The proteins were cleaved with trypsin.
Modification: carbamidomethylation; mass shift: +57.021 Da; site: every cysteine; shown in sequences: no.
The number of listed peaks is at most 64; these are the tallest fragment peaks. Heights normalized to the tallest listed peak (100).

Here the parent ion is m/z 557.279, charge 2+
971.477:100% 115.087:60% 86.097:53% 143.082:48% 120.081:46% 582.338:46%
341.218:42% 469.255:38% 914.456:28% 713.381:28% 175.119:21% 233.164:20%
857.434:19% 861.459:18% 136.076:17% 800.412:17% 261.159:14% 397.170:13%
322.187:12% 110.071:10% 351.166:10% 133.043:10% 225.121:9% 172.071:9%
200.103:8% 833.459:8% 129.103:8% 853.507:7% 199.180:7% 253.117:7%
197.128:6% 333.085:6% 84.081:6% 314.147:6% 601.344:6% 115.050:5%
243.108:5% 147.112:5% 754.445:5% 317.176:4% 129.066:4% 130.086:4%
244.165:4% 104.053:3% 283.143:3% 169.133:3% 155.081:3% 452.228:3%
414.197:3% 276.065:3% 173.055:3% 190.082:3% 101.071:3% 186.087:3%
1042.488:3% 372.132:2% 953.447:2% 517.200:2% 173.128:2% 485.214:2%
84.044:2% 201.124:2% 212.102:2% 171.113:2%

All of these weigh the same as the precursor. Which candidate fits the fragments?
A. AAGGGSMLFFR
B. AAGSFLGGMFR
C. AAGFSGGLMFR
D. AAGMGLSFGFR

Candidate A.

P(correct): 99%
Peak identities: 175.12 (y1) | 322.19 (y2) | 469.26 (y3) | 582.34 (y4) | 713.38 (y5) | 800.41 (y6) | 857.43 (y7) | 914.46 (y8) | 971.48 (y9) | 143.08 (b2) | 200.10 (b3) | 314.15 (b5) | 452.23 (y3-NH3) | 115.09 (a2) | 101.07 (AG-CO internal) | 115.05 (GG internal) | 129.07 (AG internal) | 172.07 (GGG internal) | 186.09 (AGG internal) | 233.16 (LF-CO internal) | 243.11 (AGGG internal) | 261.16 (LF internal) | 86.10 (imm(L/I)) | 104.05 (imm(M)) | 120.08 (imm(F))